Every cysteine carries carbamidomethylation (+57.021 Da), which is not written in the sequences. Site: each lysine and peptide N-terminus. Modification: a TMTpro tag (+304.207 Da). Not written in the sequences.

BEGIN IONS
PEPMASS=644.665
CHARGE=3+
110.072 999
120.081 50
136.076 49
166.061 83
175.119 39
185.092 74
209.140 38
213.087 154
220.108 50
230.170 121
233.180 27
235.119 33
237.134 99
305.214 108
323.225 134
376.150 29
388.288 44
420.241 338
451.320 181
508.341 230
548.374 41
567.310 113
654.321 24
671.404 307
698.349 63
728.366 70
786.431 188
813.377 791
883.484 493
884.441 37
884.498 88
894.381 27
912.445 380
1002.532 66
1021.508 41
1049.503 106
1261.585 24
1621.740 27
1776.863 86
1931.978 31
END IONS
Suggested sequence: N[+0.9840]FMDVHPDYGK - 99%
PTMs: deamidation on N1 | Formula: C75[13C]14H132N16[15N]4O25S | Intensity explained: 85% | Source protein: Catalase (CAT, A0A9F2WGG4) | Residues: 481-491 | Order taken from the database: none
Fragment ions:
* 451.32 = y1
* 508.34 = y2
* 671.40 = y3
* 786.43 = y4
* 883.48 = y5
* 420.24 = b1
* 567.31 = b2
* 698.35 = b3
* 813.38 = b4
* 912.45 = b5
* 1049.50 = b6
* 1261.59 = b8
* 1002.53 = y6-H2O
* 1021.51 = a6
* 1931.98 = prec
* 185.09 = internal PD-CO
* 209.14 = internal VH-CO
* 213.09 = internal PD
* 235.12 = internal HP
* 237.13 = internal VH
* 376.15 = internal PDY
* 110.07 = imm. H
* 120.08 = imm. F
* 136.08 = imm. Y
* 305.21 = cleaved tag

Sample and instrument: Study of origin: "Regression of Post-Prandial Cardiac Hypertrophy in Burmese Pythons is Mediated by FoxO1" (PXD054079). The biological material was derived from Python bivittatus. Experimental condition: material: heart ventricle tissue; mixed: pooled feeding timepoints (TMT multiplex). Proteolysis was carried out with trypsin. The peptides were measured on Q Exactive HF-X. The software merged each recognised isotope cluster into one peak at charge 1.